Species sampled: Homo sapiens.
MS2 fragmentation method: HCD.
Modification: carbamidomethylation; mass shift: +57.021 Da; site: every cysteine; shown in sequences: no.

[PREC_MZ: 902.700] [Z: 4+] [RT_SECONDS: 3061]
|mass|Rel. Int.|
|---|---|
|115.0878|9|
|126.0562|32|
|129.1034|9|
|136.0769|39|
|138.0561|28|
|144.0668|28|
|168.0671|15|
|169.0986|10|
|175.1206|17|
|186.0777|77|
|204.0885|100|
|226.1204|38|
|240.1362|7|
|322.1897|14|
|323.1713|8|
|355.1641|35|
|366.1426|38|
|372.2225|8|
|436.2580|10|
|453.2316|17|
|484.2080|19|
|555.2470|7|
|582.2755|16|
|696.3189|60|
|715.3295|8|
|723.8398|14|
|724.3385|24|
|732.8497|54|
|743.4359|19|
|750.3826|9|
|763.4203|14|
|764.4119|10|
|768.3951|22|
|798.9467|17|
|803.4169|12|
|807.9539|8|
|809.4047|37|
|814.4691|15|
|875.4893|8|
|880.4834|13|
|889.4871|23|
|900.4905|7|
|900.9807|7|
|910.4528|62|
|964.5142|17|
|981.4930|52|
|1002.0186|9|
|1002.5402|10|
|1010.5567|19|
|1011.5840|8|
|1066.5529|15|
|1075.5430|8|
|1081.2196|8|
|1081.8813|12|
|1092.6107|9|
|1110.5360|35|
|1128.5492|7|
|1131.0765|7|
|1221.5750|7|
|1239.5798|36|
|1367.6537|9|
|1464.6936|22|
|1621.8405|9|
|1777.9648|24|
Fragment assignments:
- 136.0769: immonium Y
- 175.1206: y1
- 226.1204: int GPA
- 240.1362: int APA
- 322.1897: y2
- 355.1641: int PQE
- 436.2580: int PGPAL
- 453.2316: y3
- 484.2080: int PQEE
- 555.2470: int PQEEA
- 582.2755: y4
- 696.3189: y5
- 723.8398: y12-H2O 2+
- 724.3385: y12-NH3 2+
- 732.8497: y12 2+
- 809.4047: y6
- 910.4528: y7
- 981.4930: y8
- 1081.2196: y31 3+
- 1110.5360: y9
- 1221.5750: y10-H2O
- 1239.5798: y10
- 1464.6936: y12
Matches: {"PTAPAPAPTATSAPVKPGPALSYPQEEATLNEMFR": "high, 90%"}
Elemental formula: C161H251N41O51S | Theoretical neutral mass: 3606.8028 Da | Cleavages seen: 12 of 34 | Source protein: Dickkopf-related protein 3 (DKK3, Q9UBP4) | Protein positions: 18-52 | Observed mass: 3606.771 Da